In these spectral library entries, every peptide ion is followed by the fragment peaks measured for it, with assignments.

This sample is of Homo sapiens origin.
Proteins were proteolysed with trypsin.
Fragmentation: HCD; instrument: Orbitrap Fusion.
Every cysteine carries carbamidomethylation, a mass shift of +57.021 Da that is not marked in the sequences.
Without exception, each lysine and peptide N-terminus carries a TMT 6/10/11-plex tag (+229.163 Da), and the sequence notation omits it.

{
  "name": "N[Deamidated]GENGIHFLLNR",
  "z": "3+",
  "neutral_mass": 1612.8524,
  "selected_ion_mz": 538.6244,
  "peak_list": [[120.08, 118, "imm(F)"], [158.09, 78, "y1-NH3+"], [166.06, 73], [172.07, 42, "int. NG"], [175.12, 309, "y1+"], [175.16, 34], [188.16, 36], [226.08, 35], [226.25, 111], [226.29, 108], [227.18, 40, "int. LL"], [228.13, 40, "int. LN"], [230.17, 345, "cleaved tag"], [233.16, 52, "int. FL-CO"], [238.08, 32], [248.18, 155], [255.11, 55], [257.14, 187, "int. HF-CO"], [261.16, 84, "int. FL"], [262.42, 34], [272.13, 148, "y2-NH3+"], [273.21, 57], [285.13, 179, "int. HF"], [289.16, 69, "y2+"], [316.55, 29], [329.24, 77], [345.20, 365, "b1+"], [351.67, 34], [368.19, 41], [375.69, 30], [376.27, 192], [380.21, 78], [385.22, 79, "y3-NH3+"], [398.22, 53, "int. IHF"], [400.23, 194, "y6++"], [402.22, 133], [406.72, 44], [442.32, 96], [467.73, 47, "b7-H2O++"], [476.73, 151, "b7++"], [477.24, 40], [487.31, 137], [498.30, 61, "y4-NH3+"], [503.26, 45, "a3+"], [504.33, 84], [515.33, 467, "y4+"], [525.36, 127], [531.26, 289, "b3+"], [543.37, 317], [624.43, 87], [642.44, 226], [645.28, 160], [662.40, 885, "y5+"], [674.33, 169, "a5+"], [702.32, 1000, "b5+"], [716.41, 65], [755.54, 58], [770.40, 46], [782.43, 79, "y6-NH3+"], [787.41, 286, "a6+"], [798.40, 37], [799.46, 434, "y6+"], [815.40, 352, "b6+"], [841.42, 43]]
}
Conf.: 99%

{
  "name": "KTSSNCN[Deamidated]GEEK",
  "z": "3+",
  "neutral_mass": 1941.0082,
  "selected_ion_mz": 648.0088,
  "peak_list": [[158.09, 44], [173.15, 53], [175.12, 161], [175.16, 33], [176.16, 48], [188.16, 41], [226.25, 47], [229.13, 39], [230.17, 598, "cleaved tag"], [246.16, 113], [247.20, 33], [248.18, 108], [331.22, 29], [359.21, 49], [374.26, 37], [376.27, 175, "y1+"], [388.25, 28, "b3++"], [416.23, 31], [417.78, 38], [430.29, 30], [488.80, 29, "b5++"], [505.32, 75, "y2+"], [529.32, 34], [554.82, 65], [572.31, 164], [579.81, 56], [612.00, 34], [612.33, 30], [614.83, 89], [615.33, 1000], [616.36, 167], [626.32, 159, "b7++"], [631.35, 37], [639.83, 49], [642.00, 47, "prec-H2O+++"], [642.33, 81, "prec-NH3+++"], [657.37, 31], [658.38, 44], [691.38, 185, "y4+"], [719.36, 50, "b9++"], [771.42, 44], [772.41, 32], [783.87, 30, "b10++"], [806.41, 47, "y5+"], [870.43, 30], [871.44, 64], [884.44, 37], [892.46, 63], [892.95, 149], [983.49, 30], [984.50, 43], [1000.49, 33], [1071.53, 40], [1072.52, 112], [1073.53, 146], [1094.52, 36], [1136.59, 49], [1137.59, 55], [1138.61, 62], [1139.59, 49], [1251.64, 36, "b7+"], [1355.60, 32, "y10+"], [1627.74, 46], [1631.77, 27]]
}
Conf.: 99%